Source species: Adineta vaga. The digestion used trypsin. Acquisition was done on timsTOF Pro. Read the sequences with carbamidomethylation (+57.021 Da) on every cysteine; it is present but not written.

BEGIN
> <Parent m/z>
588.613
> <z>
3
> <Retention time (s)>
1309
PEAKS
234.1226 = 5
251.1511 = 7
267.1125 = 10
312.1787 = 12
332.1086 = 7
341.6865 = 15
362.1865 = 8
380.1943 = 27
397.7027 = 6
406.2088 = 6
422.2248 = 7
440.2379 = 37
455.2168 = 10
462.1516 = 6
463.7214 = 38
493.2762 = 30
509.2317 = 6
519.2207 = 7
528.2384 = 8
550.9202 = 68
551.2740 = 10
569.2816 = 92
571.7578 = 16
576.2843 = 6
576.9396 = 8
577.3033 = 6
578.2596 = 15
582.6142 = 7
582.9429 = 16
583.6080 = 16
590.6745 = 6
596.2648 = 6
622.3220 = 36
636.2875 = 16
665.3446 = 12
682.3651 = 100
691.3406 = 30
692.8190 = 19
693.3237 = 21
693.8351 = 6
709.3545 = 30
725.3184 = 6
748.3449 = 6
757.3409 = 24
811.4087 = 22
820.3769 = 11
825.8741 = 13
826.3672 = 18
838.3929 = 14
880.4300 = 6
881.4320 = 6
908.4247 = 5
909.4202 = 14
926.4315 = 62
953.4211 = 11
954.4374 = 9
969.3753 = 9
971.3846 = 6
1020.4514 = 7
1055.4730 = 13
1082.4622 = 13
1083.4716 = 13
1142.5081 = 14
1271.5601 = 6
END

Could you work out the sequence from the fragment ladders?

Precursor: m/z 588.613; charge: 3+; neutral mass: 1762.817 Da.

y ladder as read from the C-terminus, with water plus a proton (19.018) as the base:
y2 312.1787: +293.1609 = a gap, perhaps H + R
y3 440.2379: +128.0592 = Q
y4 569.2816: +129.0437 = E
y5 682.3651: +113.0835 = L/I
y6 811.4087: +129.0436 = E
y7 926.4315: +115.0228 = possibly D
y8 1055.4730: +129.0415 = E
y9 1142.5081: +87.0351 = S
y10 1271.5601: +129.0520 = E
The whole peptide (MH+) lies 492.26 above the last y ion, matching a stretch that the mass alone does not identify

We read the b series from the N-terminus, starting from a proton (1.007):
b2 251.1511: +250.1438 = a gap, perhaps H + L/I
b3 380.1943: +129.0432 = E
b4 493.2762: +113.0819 = L/I
b5 622.3220: +129.0458 = E
b6 709.3545: +87.0325 = S
b7 838.3929: +129.0384 = E
b8 953.4211: +115.0282 = possibly D
b9 1082.4622: +129.0411 = E

What the steps support is <250.1438>ELESE<115.0282>ELEQ<293.1609>; they leave the rest open. Read L as L or I.

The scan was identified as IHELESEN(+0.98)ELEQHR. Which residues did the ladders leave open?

250.1438 = IH (calculated 250.143)
115.0282 = N(+0.98) (calculated 115.027)
293.1609 = HR (calculated 293.160)
Whole peptide: calculated 1762.812 Da, measured 1762.817.

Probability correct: 99%
Fragment annotation: b2+ at 251.1511; y2+ at 312.1787; internal-SEN(+0.98) at 332.1086; y5++ at 341.6865; b3-H2O+ at 362.1865; b3+ at 380.1943; y6++ at 406.2088; y3-H2O+ at 422.2248; y3+ at 440.2379; y7++ at 463.7214; b4+ at 493.2762; y8++ at 528.2384; y13+++ at 550.9202; y4-H2O+ at 551.2740; y4+ at 569.2816; y9++ at 571.7578; precursor-H2O+++ at 582.6142; precursor-NH3+++ at 582.9429; b5+ at 622.3220; y10++ at 636.2875; y5-NH3+ at 665.3446; y5+ at 682.3651; b6-H2O+ at 691.3406; y11++ at 692.8190; y11++ 13C at 693.3237; b6+ at 709.3545; y12-H2O++ at 748.3449; y12++ at 757.3409; y6+ at 811.4087; b7-H2O+ at 820.3769; y13++ at 825.8741; b7+ at 838.3929; y7-H2O+ at 908.4247; y7-NH3+ at 909.4202; y7+ at 926.4315; b8+ at 953.4211; y8+ at 1055.4730; b9+ at 1082.4622; b9+ 13C at 1083.4716; y9+ at 1142.5081; y10+ at 1271.5601